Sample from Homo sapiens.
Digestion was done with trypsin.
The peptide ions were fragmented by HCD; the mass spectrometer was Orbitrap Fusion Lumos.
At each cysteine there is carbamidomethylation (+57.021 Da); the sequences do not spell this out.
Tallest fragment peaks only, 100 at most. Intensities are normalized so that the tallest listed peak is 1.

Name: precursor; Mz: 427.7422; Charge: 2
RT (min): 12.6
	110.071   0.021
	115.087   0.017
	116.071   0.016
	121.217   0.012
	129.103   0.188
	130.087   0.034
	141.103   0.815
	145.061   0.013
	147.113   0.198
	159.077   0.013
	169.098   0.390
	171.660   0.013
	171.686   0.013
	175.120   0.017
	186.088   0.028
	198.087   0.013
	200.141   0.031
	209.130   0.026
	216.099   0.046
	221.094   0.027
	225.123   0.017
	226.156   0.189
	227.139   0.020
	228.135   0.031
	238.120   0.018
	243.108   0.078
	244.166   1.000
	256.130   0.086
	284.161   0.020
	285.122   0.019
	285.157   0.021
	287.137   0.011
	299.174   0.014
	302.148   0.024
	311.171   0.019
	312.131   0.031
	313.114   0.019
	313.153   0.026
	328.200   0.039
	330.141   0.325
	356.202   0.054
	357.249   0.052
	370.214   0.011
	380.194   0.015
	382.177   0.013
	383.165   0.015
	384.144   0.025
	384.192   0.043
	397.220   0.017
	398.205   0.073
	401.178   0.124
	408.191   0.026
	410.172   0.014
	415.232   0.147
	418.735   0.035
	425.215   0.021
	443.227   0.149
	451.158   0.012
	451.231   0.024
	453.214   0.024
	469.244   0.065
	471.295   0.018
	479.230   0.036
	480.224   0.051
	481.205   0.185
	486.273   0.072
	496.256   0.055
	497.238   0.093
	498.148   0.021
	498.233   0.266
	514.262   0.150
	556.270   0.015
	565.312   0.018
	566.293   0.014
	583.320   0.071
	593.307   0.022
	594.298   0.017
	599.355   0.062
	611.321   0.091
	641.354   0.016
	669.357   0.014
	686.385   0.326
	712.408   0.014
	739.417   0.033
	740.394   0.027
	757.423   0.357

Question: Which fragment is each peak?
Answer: {"129.103": "y1-H2O", "130.087": "y1-NH3", "141.103": "a2", "145.061": "int. SG", "147.113": "y1", "159.077": "int. AS", "169.098": "b2", "186.088": "int. AN", "198.087": "int. ASG-H2O", "216.099": "int. ASG", "226.156": "y2-H2O", "227.139": "y2-NH3", "228.135": "a3", "238.120": "b3-H2O", "243.108": "int. GAN", "244.166": "y2", "256.130": "b3", "285.157": "a4", "287.137": "int. ASGA", "299.174": "int. ANI", "313.153": "b4", "330.141": "int. SGAN", "357.249": "y3", "370.214": "y8-H2O++", "384.192": "b5", "418.735": "prec-H2O++", "471.295": "y4", "480.224": "b6-H2O", "481.205": "b6-NH3", "498.233": "b6", "583.320": "a7", "593.307": "b7-H2O", "599.355": "y6", "611.321": "b7", "669.357": "y7-NH3", "686.385": "y7", "739.417": "y8-H2O", "740.394": "y8-NH3", "757.423": "y8"}

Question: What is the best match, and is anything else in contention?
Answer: PASGANIPK
Posterior probability: 0.99
Other contenders: none close

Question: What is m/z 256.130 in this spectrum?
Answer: The signal at m/z 256.130 corresponds to b3, namely the first 3 residues (PAS), charge 1+.

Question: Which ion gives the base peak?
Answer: The peak at m/z 244.166 is assigned to y2, which represents the last 2 residues (PK), charge 1+.